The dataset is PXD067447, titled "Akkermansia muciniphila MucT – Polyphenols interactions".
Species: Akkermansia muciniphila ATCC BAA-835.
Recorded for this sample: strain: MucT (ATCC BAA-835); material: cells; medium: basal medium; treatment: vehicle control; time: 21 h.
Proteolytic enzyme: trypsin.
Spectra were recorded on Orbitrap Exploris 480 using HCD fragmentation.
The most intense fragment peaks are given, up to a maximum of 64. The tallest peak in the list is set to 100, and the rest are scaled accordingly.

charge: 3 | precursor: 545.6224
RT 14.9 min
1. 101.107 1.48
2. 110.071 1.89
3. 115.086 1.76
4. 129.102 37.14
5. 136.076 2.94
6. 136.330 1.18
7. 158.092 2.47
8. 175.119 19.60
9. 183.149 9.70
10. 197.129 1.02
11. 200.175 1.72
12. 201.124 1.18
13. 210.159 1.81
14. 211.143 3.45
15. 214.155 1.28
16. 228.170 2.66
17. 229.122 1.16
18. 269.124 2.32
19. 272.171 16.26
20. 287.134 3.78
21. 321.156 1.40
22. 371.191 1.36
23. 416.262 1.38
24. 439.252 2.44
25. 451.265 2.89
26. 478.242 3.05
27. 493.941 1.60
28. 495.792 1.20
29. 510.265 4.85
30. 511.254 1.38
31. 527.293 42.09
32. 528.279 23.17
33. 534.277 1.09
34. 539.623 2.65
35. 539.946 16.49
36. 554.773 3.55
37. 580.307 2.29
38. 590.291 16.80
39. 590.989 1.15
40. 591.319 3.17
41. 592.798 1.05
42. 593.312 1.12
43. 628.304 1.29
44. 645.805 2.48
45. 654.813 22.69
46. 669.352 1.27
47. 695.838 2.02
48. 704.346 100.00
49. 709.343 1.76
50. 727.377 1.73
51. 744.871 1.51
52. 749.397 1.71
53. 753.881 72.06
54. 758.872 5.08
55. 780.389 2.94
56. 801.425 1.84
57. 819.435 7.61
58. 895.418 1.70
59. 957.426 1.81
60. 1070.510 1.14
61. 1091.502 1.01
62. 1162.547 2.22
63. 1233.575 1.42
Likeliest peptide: KVVEAGRDAEELYR
Confidence: 99%
Runners-up: n/a
Modified residues: none | Elemental formula: C70H115N21O24 | Explained intensity: 65% | From protein: Transcription antitermination protein NusB (nusB, B2UNF0) | Residues: 189-202 | Taxon: Akkermansia muciniphila | Precursor neutral mass: 1633.845 Da
Fragment matches:
101.11: a1
136.08: imm. Y
158.09: y1-NH3
175.12: y1
200.18: a2
210.16: b2-H2O
211.14: b2-NH3
228.17: b2
321.16: y2-NH3
439.25: b4-NH3
451.27: y3
528.28: b10^2+
539.95: p-NH3^3+
554.77: y9^2+
580.31: y4
590.29: y10^2+
592.80: b11^2+
645.81: y11-H2O^2+
654.81: y11^2+
695.84: y12-NH3^2+
704.35: y12^2+
744.87: y13-H2O^2+
753.88: y13^2+
780.39: y6
895.42: y7
1091.50: y9-NH3
1162.55: y10-NH3